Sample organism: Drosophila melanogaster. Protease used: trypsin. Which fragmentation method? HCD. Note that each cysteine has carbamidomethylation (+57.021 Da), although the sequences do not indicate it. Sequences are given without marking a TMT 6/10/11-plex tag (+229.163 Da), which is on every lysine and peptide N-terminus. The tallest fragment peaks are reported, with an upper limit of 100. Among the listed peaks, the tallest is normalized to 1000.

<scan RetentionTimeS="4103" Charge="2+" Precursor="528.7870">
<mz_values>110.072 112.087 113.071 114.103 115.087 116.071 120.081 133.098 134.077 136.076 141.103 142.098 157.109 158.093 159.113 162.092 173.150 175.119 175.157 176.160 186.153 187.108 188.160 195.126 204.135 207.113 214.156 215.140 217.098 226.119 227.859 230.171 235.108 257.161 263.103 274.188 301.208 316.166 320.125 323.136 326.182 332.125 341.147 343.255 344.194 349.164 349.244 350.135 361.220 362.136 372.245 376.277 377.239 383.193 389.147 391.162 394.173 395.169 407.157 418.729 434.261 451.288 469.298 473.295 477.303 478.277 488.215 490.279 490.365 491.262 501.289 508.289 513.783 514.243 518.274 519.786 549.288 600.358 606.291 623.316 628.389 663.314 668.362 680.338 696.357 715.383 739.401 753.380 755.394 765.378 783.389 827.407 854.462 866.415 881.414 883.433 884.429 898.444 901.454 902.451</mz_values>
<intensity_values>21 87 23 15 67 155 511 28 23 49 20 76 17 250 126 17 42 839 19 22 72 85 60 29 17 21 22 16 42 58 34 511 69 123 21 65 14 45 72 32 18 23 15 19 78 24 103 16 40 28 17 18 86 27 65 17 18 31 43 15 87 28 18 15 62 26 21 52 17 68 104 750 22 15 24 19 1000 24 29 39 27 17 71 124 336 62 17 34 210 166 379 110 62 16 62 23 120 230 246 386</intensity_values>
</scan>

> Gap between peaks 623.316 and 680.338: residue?
The step is 57.022; glycine (G) has residue mass 57.021 and matches it.

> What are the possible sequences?
FGDFSVR
Assignment confidence: very high, 99%
Also possible: none close

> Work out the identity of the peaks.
{"imm(R-NH3)": 112.087, "imm(F)": 120.081, "y1-H2O": 157.109, "y1-NH3": 158.093, "internal SV-CO": 159.113, "y1": 175.119, "internal SV": 187.108, "internal FS-CO": 207.113, "internal FS-H2O": 217.098, "cleaved tag": 230.171, "internal FS": 235.108, "y2-NH3": 257.161, "internal DF": 263.103, "y2": 274.188, "internal GDF": 320.125, "internal DFS-H2O": 332.125, "y3-NH3": 344.194, "a1": 349.244, "internal DFS": 350.135, "y3": 361.220, "b1": 377.239, "internal GDFS": 407.157, "b2": 434.261, "y4-H2O": 490.279, "y4-NH3": 491.262, "y4": 508.289, "parent-H2O^2+": 519.786, "b3": 549.288, "y5-NH3": 606.291, "y5": 623.316, "y6-NH3": 663.314, "a4": 668.362, "y6": 680.338, "b4": 696.357, "a5": 755.394, "b5-H2O": 765.378, "b5": 783.389}

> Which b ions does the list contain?
b1, b2, b3, b4 and b5.